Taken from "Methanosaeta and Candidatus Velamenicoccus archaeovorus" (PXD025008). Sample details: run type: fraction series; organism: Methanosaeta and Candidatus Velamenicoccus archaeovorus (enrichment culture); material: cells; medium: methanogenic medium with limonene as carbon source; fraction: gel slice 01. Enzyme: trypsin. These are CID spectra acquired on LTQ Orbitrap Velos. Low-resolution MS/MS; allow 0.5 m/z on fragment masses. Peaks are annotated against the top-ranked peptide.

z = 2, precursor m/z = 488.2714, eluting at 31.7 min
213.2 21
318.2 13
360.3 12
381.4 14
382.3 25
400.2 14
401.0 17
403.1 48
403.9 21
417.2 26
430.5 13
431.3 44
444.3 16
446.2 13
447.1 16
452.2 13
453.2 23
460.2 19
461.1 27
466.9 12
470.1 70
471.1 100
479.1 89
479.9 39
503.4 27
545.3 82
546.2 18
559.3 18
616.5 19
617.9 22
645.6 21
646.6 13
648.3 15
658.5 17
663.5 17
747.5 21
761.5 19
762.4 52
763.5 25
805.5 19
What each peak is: y4 (360.3), y5 (417.2), y7 (545.3), y8 (658.5), y9 (805.5), y9²⁺ (403.1), b3 (318.2), b4 (431.3), b6 (559.3), b7 (616.5), y5-NH3 (400.2), precursor-H2O²⁺ (479.1), y7 isotope (546.2)
Possible sequences: {"VAFLGAGGGAR": 0.98}
Modified residues: none; Chemical formula: C43H70N14O12; Theoretical neutral mass: 974.5298 Da; Error: -1.6 ppm; Matched intensity: 38%; Bond coverage: 5 of 10; Neutral mass: 974.528 Da; Order not shown by the fragments: V1-A2, G5-A6, G8-R11